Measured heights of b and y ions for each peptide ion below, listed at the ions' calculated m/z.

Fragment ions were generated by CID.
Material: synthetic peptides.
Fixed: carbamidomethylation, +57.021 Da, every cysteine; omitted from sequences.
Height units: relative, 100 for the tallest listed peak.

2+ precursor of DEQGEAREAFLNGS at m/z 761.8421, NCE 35
245.077 [3] <b2>
277.114 [12] <y3>
373.135 [23] <b3>
390.198 [17] <y4>
430.157 [5] <b4>
447.227 [1] <y8++>
458.194 [2] <b8++>
493.712 [3] <b9++>
537.267 [49] <y5>
547.267 [5] <y10++>
559.199 [15] <b5>
567.247 [16] <b10++>
608.304 [12] <y6>
623.789 [58] <b11++>
630.237 [22] <b6>
639.807 [21] <y12++>
680.810 [100] <b12++>
704.329 [12] <y13++>
709.321 [90] <b13++>
737.346 [15] <y7>

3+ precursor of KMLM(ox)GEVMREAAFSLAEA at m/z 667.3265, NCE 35
187.117 [1] <b3++>
219.098 [3] <y2>
260.143 [1] <b2>
289.145 [1] <b5++>
290.135 [3] <y3>
373.227 [2] <b3>
403.201 [2] <b7++>
403.219 [2] <y4>
490.251 [6] <y5>
520.262 [2] <b4>
546.772 [4] <b9++>
577.284 [7] <b5>
598.292 [2] <y11++>
611.293 [4] <b10++>
637.319 [50] <y6>
646.812 [9] <b11++>
647.827 [5] <y12++>
682.330 [7] <b12++>
706.326 [1] <b6>
708.356 [2] <y7>
712.348 [2] <y13++>
755.864 [25] <b13++>
779.393 [1] <y8>
799.380 [22] <b14++>
805.395 [3] <b7>
814.376 [2] <y15++>
855.922 [59] <b15++>
891.441 [100] <b16++>
908.436 [3] <y9>
936.435 [3] <b8>
936.439 [3] <y17++>
955.962 [20] <b17++>
1064.537 [1] <y10>
1092.536 [1] <b9>
1195.578 [1] <y11>
1221.579 [1] <b10>
1292.616 [1] <b11>

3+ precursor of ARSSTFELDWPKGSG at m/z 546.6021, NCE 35
158.092 [1] <b3++>
163.071 [1] <y2>
220.093 [1] <y3>
223.124 [2] <y5++>
228.146 [2] <b2>
252.132 [1] <b5++>
315.178 [1] <b3>
316.164 [13] <y6++>
325.666 [1] <b6++>
348.188 [3] <y4>
373.677 [6] <y7++>
390.188 [17] <b7++>
402.210 [3] <b4>
430.219 [24] <y8++>
445.241 [89] <y5>
446.730 [62] <b8++>
494.740 [20] <y9++>
503.257 [13] <b5>
504.243 [100] <b9++>
568.275 [2] <y10++>
597.283 [59] <b10++>
631.320 [47] <y6>
645.809 [3] <b11++>
650.326 [13] <b6>
662.314 [1] <y12++>
705.830 [3] <y13++>
709.857 [5] <b12++>
738.367 [17] <b13++>
746.347 [49] <y7>
779.368 [31] <b7>
781.884 [27] <b14++>
859.431 [7] <y8>
892.452 [8] <b8>
988.473 [1] <y9>
1007.479 [13] <b9>
1193.559 [1] <b10>

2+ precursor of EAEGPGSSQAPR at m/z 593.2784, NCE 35
175.119 [4] <y1>
201.087 [4] <b2>
272.172 [90] <y2>
323.169 [3] <y6++>
330.130 [11] <b3>
343.209 [59] <y3>
351.680 [1] <y7++>
387.151 [7] <b4>
400.206 [86] <y8++>
428.717 [88] <y9++>
471.267 [30] <y4>
484.204 [15] <b5>
493.239 [84] <y10++>
528.757 [6] <y11++>
541.225 [9] <b6>
558.299 [100] <y5>
628.257 [10] <b7>
645.331 [37] <y6>
702.353 [15] <y7>
715.289 [3] <b8>
799.406 [74] <y8>
843.348 [8] <b9>
856.427 [65] <y9>
914.385 [18] <b10>
985.470 [7] <y10>
1011.438 [1] <b11>
1056.507 [1] <y11>

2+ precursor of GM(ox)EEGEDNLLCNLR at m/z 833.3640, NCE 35
288.203 [6] <y2>
334.107 [3] <b3>
402.246 [20] <y3>
463.149 [6] <b4>
509.261 [1] <y8++>
520.171 [2] <b5>
562.277 [100] <y4>
573.782 [1] <y9++>
602.293 [1] <y10++>
649.213 [7] <b6>
666.814 [1] <y11++>
675.361 [67] <y5>
731.336 [16] <y12++>
764.240 [10] <b7>
788.445 [20] <y6>
804.853 [1] <y13++>
878.283 [4] <b8>
902.488 [25] <y7>
991.367 [15] <b9>
1017.515 [36] <y8>
1104.451 [21] <b10>
1146.557 [9] <y9>
1203.579 [39] <y10>
1264.482 [7] <b11>
1332.621 [11] <y11>
1378.525 [4] <b12>
1461.664 [6] <y12>
1491.609 [7] <b13>

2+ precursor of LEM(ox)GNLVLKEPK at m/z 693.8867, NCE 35
243.134 [7] <b2>
244.166 [42] <y2>
357.231 [1] <y6++>
373.208 [17] <y3>
390.169 [6] <b3>
447.191 [3] <b4>
499.306 [2] <y9++>
501.303 [12] <y4>
507.786 [1] <b9++>
561.234 [6] <b5>
572.823 [100] <y10++>
614.387 [31] <y5>
637.345 [21] <y11++>
674.318 [11] <b6>
713.456 [23] <y6>
773.386 [8] <b7>
826.540 [21] <y7>
886.470 [14] <b8>
940.583 [6] <y8>
997.604 [23] <y9>
1014.565 [6] <b9>
1143.608 [55] <b10>
1144.639 [40] <y10>
1240.661 [6] <b11>

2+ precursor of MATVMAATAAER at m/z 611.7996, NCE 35
175.119 [3] <y1>
203.085 [5] <b2>
304.133 [25] <b3>
304.162 [25] <y2>
309.664 [1] <y6++>
345.182 [1] <y7++>
375.199 [46] <y3>
403.201 [16] <b4>
410.703 [2] <y8++>
446.236 [45] <y4>
460.237 [1] <y9++>
510.761 [11] <y10++>
534.241 [25] <b5>
546.279 [6] <y11++>
547.283 [60] <y5>
605.279 [6] <b6>
618.321 [52] <y6>
676.316 [21] <b7>
689.358 [75] <y7>
777.363 [23] <b8>
820.398 [100] <y8>
848.400 [19] <b9>
919.438 [25] <b10>
919.467 [25] <y9>
1020.514 [18] <y10>
1048.480 [6] <b11>
1091.551 [3] <y11>

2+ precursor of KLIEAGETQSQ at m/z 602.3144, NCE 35
234.108 [36] <y2>
242.186 [3] <b2>
306.689 [1] <b6++>
355.270 [39] <b3>
362.167 [7] <y3>
371.211 [1] <b7++>
421.735 [2] <b8++>
463.215 [40] <y4>
484.313 [40] <b4>
485.764 [12] <b9++>
529.280 [21] <b10++>
555.350 [55] <b5>
592.257 [5] <y5>
612.372 [10] <b6>
649.279 [37] <y6>
720.316 [42] <y7>
741.414 [75] <b7>
842.462 [27] <b8>
849.358 [60] <y8>
962.443 [9] <y9>
970.520 [100] <b9>
1057.552 [67] <b10>
1075.527 [1] <y10>

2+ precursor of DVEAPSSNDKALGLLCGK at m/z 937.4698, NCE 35
344.145 [8] <b3>
364.165 [17] <y3>
415.182 [4] <b4>
477.249 [18] <y4>
480.289 [3] <y9++>
537.802 [1] <y10++>
590.333 [8] <y5>
599.267 [1] <b6>
638.340 [7] <y12++>
642.807 [2] <b13++>
647.354 [28] <y6>
681.856 [10] <y13++>
699.349 [2] <b14++>
730.382 [100] <y14++>
755.891 [1] <b15++>
760.439 [17] <y7>
765.901 [86] <y15++>
800.342 [6] <b8>
830.422 [31] <y16++>
831.476 [36] <y8>
835.906 [7] <b16++>
879.956 [51] <y17++>
915.369 [16] <b9>
959.571 [36] <y9>
1043.464 [2] <b10>
1074.598 [6] <y10>
1114.501 [10] <b11>
1188.641 [12] <y11>
1227.585 [16] <b12>
1275.673 [8] <y12>
1284.607 [2] <b13>
1362.705 [12] <y13>
1397.691 [11] <b14>
1459.757 [69] <y14>
1510.775 [10] <b15>
1530.794 [4] <y15>
1659.837 [1] <y16>
1670.805 [1] <b16>
1727.827 [6] <b17>

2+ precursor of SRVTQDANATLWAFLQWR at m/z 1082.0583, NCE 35
343.209 [1] <b3>
361.198 [2] <y2>
444.257 [2] <b4>
472.233 [2] <b9++>
489.257 [3] <y3>
572.315 [4] <b5>
579.299 [1] <b11++>
602.341 [4] <y4>
646.351 [1] <y10++>
672.339 [2] <b12++>
687.342 [89] <b6>
703.372 [1] <y11++>
707.857 [3] <b13++>
749.409 [9] <y5>
758.379 [4] <b7>
781.392 [1] <b14++>
796.404 [1] <y13++>
820.446 [13] <y6>
837.934 [1] <b15++>
860.434 [1] <y14++>
872.422 [5] <b8>
943.459 [4] <b9>
960.492 [1] <y16++>
995.003 [2] <b17++>
1006.526 [17] <y7>
1038.542 [7] <y17++>
1044.507 [5] <b10>
1119.610 [8] <y8>
1157.591 [8] <b11>
1220.657 [10] <y9>
1291.695 [8] <y10>
1343.670 [8] <b12>
1405.738 [10] <y11>
1414.707 [9] <b13>
1476.775 [100] <y12>
1561.776 [6] <b14>
1591.802 [9] <y13>
1674.860 [8] <b15>
1719.860 [2] <y14>
1802.918 [6] <b16>
1820.908 [4] <y15>
1919.976 [4] <y16>
1988.998 [7] <b17>